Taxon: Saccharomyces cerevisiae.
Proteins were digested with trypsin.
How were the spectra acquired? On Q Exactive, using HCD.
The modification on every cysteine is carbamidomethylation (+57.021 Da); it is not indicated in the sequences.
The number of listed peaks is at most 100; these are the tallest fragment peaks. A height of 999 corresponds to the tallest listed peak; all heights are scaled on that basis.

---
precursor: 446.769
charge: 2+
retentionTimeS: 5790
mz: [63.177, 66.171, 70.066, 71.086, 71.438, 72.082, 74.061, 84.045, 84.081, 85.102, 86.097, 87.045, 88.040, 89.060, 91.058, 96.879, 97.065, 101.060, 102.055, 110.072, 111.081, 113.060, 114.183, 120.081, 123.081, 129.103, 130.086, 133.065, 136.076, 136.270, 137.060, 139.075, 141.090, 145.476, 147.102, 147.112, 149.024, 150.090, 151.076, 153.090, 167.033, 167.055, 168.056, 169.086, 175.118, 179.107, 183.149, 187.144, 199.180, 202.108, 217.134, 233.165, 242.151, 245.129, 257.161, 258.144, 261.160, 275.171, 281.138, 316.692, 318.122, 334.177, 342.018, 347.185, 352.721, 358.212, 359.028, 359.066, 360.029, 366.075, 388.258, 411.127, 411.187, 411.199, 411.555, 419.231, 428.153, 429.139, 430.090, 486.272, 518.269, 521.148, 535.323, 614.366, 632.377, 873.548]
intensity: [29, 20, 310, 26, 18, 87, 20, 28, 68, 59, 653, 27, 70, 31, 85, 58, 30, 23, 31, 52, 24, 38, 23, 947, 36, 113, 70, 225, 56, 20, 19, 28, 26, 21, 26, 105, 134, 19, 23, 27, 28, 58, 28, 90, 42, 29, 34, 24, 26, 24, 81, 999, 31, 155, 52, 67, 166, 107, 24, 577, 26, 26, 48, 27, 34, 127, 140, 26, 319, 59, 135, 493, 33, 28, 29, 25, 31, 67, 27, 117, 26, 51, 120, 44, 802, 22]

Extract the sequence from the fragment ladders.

Precursor m/z 446.769, charge 2+, neutral mass 891.523 Da.

y ions read from the C-terminal end; the starting point is water plus a proton (19.018):
y1 147.112: +128.094 = K
y2 275.171: +128.059 = Q
y3 388.258: +113.087 = L/I
y4 535.323: +147.065 = F
y5 632.377: +97.054 = P
Subtract the last y ion from the whole peptide (MH+): 260.15 = tentatively F + L/I, order unknown

With a proton (1.007) as the starting point, the b ladder from the N-terminus reads:
b2 261.160: +260.153 = tentatively F + L/I, order unknown
b3 358.212: +97.052 = P

So far the sequence reads <260.153>PFLQK, with masses in place of the unread parts. L = Leu or Ile.

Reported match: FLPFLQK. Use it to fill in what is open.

260.153: FL, 260.152 by calculation
Calculated mass 891.522 Da; observed 891.523 Da.

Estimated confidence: 98%
Fragment ions: 147.112 [y1], 275.171 [y2], 388.258 [y3], 535.323 [y4], 632.377 [y5], 316.692 [y5²⁺], 261.160 [b2], 358.212 [b3], 129.103 [y1-H2O], 130.086 [y1-NH3], 257.161 [y2-H2O], 258.144 [y2-NH3], 233.165 [a2], 217.134 [internal PF-CO], 242.151 [internal LQ], 245.129 [internal PF], 486.272 [internal PFLQ], 70.066 [imm P], 84.045 [imm Q-NH3], 84.081 [imm K-NH3], 86.097 [imm L/I], 120.081 [imm F]